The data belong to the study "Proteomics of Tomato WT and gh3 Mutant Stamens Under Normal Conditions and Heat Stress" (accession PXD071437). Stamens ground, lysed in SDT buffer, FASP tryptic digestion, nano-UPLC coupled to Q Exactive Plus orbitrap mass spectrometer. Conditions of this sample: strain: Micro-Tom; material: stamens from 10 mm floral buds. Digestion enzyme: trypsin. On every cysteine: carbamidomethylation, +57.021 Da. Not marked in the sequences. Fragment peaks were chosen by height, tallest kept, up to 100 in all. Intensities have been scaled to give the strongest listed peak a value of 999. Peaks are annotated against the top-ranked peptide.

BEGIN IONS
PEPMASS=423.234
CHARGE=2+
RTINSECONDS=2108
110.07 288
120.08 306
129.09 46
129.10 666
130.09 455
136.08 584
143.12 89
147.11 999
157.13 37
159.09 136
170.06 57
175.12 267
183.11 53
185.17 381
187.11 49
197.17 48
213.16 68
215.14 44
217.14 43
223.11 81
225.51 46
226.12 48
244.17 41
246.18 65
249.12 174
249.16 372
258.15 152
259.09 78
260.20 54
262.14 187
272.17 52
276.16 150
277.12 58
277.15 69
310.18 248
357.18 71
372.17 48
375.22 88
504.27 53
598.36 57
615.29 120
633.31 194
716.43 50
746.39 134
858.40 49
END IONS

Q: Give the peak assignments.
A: 147.11 is y1 +K, 262.14 is y2 +D, 375.22 is y3 +L, 633.31 is y5 +EE, 746.39 is y6 +I, 213.16 is b2 +VI, 129.10 is y1-H2O, 130.09 is y1-NH3, 615.29 is y5-H2O, 185.17 is a2, 372.17 is internal IEE

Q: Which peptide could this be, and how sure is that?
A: VIEELDK
How sure: near certain
Not ruled out: none in contention

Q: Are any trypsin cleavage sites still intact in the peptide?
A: Zero missed sites.